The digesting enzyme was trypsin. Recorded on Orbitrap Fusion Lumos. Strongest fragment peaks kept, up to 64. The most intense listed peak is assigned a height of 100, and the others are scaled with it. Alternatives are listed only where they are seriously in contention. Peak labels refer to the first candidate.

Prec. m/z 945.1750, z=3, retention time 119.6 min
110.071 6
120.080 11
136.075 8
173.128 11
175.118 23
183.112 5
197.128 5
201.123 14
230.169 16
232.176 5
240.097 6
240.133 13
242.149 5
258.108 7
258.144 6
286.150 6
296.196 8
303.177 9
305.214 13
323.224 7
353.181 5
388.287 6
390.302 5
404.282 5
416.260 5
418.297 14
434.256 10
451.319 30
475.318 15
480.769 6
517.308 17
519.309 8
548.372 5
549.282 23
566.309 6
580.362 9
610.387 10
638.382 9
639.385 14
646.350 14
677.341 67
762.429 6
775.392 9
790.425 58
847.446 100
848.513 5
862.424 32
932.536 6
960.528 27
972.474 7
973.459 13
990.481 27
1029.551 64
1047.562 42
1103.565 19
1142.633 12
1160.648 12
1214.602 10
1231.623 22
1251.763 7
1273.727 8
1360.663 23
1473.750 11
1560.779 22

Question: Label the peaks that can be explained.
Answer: {"y_1": 175.118, "y_2": 303.177, "y_3": 416.260, "y_4": 517.308, "y_5": 646.350, "y_6": 775.392, "y_7": 862.424, "y_8": 990.481, "y_9": 1103.565, "y_10": 1231.623, "y_11": 1360.663, "y_12": 1473.750, "y_13": 1560.779, "b_1": 434.256, "b_2": 549.282, "b_3": 677.341, "b_4": 790.425, "b_5": 847.446, "b_6": 960.528, "b_7": 1047.562, "b_8": 1160.648, "b_9": 1273.727, "y_2-NH3": 286.150, "y_8-H2O": 972.474, "y_8-NH3": 973.459, "y_10-NH3": 1214.602, "b_7-H2O": 1029.551, "b_8-H2O": 1142.633, "a_4": 762.429, "a_6": 932.536, "internal-LS-CO": 173.128, "internal-LS-H2O": 183.112, "internal-LS": 201.123, "internal-EQ-H2O": 240.097, "internal-GLS-H2O": 240.133, "internal-QL": 242.149, "internal-EQ": 258.108, "internal-GLS": 258.144, "intact tag": 305.214}

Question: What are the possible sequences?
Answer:
#1 [TMTpro]-EDQLGLSLLSLEQLQSEETLQR [99%]

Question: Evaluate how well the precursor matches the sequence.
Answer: The expected m/z is 945.1753, making the error -0.3 ppm.

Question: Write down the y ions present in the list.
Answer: y1, y2, y3, y4, y5, y6, y7, y8, y9, y10, y11, y12 and y13.

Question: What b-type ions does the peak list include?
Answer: b1, b2, b3, b4, b5, b6, b7, b8 and b9.